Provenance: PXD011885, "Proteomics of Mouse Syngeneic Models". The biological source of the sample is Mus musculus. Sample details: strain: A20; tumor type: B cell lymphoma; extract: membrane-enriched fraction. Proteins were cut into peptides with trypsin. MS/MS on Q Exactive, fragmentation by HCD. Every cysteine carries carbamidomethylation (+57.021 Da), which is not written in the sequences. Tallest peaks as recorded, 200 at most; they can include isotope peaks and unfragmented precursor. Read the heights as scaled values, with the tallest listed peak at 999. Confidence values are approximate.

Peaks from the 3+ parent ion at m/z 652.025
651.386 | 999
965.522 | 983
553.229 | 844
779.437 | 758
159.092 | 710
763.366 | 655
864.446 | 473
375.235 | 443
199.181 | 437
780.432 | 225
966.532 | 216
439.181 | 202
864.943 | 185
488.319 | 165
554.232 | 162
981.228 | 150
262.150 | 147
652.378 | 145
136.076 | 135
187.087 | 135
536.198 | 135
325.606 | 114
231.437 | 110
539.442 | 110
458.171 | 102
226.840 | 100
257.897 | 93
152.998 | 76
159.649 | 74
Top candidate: LLPPEDNPLWQYLLSR
Estimated confidence: 0.90
Lower-ranked matches: none
PTMs: none | Molecular formula: C92H140N22O25 | Intensity explained: 65% | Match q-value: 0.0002 | Protein: Catechol O-methyltransferase domain-containing protein 1 (Comtd1, Q8BIG7) | Species: Mus musculus | Precursor neutral mass: 1953.053 Da
Ion assignments: 262.150 = y2, 375.235 = y3, 488.319 = y4, 779.437 = y6, 965.522 = y7, 864.446 = y14^2+, 199.181 = a2, 439.181 = PPED internal, 553.229 = PPEDN internal, 136.076 = imm. Y, 159.092 = imm. W, 554.232 = PPEDN internal isotope, 864.943 = y14^2+ isotope, 966.532 = y7 isotope